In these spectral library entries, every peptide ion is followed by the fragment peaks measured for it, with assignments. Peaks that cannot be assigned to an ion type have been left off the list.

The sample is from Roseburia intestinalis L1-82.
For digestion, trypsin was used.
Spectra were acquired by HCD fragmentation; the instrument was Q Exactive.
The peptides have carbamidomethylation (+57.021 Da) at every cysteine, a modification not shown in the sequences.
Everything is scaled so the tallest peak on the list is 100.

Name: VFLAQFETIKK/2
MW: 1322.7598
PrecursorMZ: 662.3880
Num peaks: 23
101.0712 15 immonium Q
102.0553 16 immonium E
120.0808 100 immonium F
129.1022 77 y1-H2O+
130.0863 15 y1-NH3+
147.1127 24 y1+
157.1333 6 int(LA-CO)
185.1282 10 int(LA)
187.1439 9 int(TI-CO)
200.1030 6 int(AQ)
215.1388 7 int(TI)
219.1489 82 a2+
233.1644 12 int(FL-CO)
247.1438 71 b2+
261.1592 8 int(FL)
275.2076 15 y2+
313.1859 6 int(LAQ)
360.2273 17 b3+
378.1656 7 int(FET)
765.4492 14 y6+
893.5046 11 y7+
964.5449 33 y8+
1077.6313 23 y9+
Confidence: 99%

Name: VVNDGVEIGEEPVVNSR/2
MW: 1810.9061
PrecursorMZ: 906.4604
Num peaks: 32
171.1490 24 a2+
175.1188 6 y1+
199.1439 18 b2+
214.1184 5 int(VN)
230.0770 18 int(ND)
262.1509 7 y2+
272.1237 7 int(DGV)
287.0984 20 int(NDG)
313.1868 8 b3+
329.1453 6 int(VND)
376.1936 16 y3+
386.1665 24 int(VNDG)
428.2141 6 b4+
457.2408 5 a5+
468.2085 11 b5-NH3+
475.2623 11 y4+
485.2353 16 b5+
567.2751 5 b6-NH3+
671.3827 42 y6+
696.3180 5 b7-NH3+
713.3462 5 b7+
800.4261 18 y7+
929.4677 14 y8+
986.4899 100 y9+
1099.5745 45 y10+
1210.6060 7 y11-H2O+
1228.6168 61 y11+
1327.6863 9 y12+
1384.7079 17 y13+
1499.7329 8 y14+
1500.7350 8 y14+ 13C
1613.7792 7 y15+
Confidence: 99%

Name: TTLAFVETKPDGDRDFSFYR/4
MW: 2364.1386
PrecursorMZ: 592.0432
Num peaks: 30
175.1076 59 a2+
175.1188 22 y1+
185.0919 38 b2-H2O+
185.1283 28 int(LA)
187.1438 32 int(TL-CO)
191.1177 33 int(AF-CO)
197.1283 17 int(TL-H2O)
203.1024 43 b2+
215.1388 25 int(TL)
219.1126 37 int(AF)
219.1489 43 int(FV-CO)
226.1548 15 int(KP)
230.1497 18 int(TK)
247.1439 16 int(FV)
298.1759 25 b3-H2O+
332.1965 23 int(LAF)
341.1814 15 int(KPD)
495.7429 18 y7++
581.7674 83 y9++
660.3144 15 y16+++
683.9938 15 y17+++
687.8065 100 y11++
719.3501 19 y5+
751.8550 21 y12++
802.3773 65 y13++
857.8931 17 y14-H2O++
858.3934 20 y14-NH3++
866.8992 88 y14++
916.4333 39 y15++
989.9682 24 y16++
Confidence: 99%

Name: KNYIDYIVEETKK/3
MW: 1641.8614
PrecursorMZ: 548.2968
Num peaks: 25
129.1022 100 y1-H2O+
130.0862 15 y1-NH3+
136.0755 94 immonium Y
147.1125 22 y1+
201.1231 20 int(ID-CO)
229.1179 17 int(ID)
230.1496 27 int(TK)
275.2072 23 y2+
278.1122 9 int(NY)
308.6684 10 y5-H2O++
358.1599 8 int(VEE)
367.2077 11 y6++
376.2550 19 y3+
392.1790 9 int(YID)
406.2075 10 b3+
505.2983 21 y4+
519.2917 9 b4+
616.3342 9 y5-H2O+
617.2870 10 b5-NH3+
634.3386 55 y5+
733.4079 92 y6+
780.3558 14 b6-NH3+
797.3809 61 b6+
846.4926 13 y7+
910.4650 22 b7+
Confidence: 99%